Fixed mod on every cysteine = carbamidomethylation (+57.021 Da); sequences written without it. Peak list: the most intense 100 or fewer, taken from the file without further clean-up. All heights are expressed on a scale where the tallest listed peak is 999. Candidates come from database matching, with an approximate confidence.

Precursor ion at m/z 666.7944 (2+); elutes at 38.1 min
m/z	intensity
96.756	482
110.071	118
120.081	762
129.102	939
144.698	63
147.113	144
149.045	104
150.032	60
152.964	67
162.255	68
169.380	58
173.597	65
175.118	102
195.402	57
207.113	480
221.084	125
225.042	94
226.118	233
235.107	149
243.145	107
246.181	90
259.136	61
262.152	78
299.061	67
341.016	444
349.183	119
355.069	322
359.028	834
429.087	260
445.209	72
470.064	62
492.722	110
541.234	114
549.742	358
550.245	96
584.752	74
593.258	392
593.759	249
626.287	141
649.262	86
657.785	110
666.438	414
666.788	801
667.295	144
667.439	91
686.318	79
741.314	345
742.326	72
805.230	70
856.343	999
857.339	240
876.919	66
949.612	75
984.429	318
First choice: FSNKDDNYSSR, high
Mods: none
Molecular formula: C55H81N17O22
Calculated monoisotopic mass: 1331.5742 Da
Precursor error: +0.0 ppm
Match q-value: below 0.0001
From protein: RNA helicase (TRIADDRAFT_55837, B3RW01)
Observed mass: 1331.574 Da
What each peak is: 120.081 -> F immonium; 175.118 -> y1; 207.113 -> a2; 235.107 -> b2; 243.145 -> int. NK; 262.152 -> y2; 349.183 -> y3; 492.722 -> y8(2+); 541.234 -> y9-NH3(2+); 549.742 -> y9(2+); 550.245 -> y9(2+) M+1; 584.752 -> y10-NH3(2+); 593.258 -> y10(2+); 593.759 -> y10(2+) M+1; 626.287 -> y5; 657.785 -> prec-H2O(2+); 741.314 -> y6; 856.343 -> y7; 857.339 -> y7 M+1; 984.429 -> y8

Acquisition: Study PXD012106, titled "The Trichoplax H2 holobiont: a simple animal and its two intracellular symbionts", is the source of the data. Species sampled: Trichoplax sp. H2. Conditions of this sample: material: whole animals. Proteolytic enzyme: trypsin. Instrument: Q Exactive (fragmentation by HCD).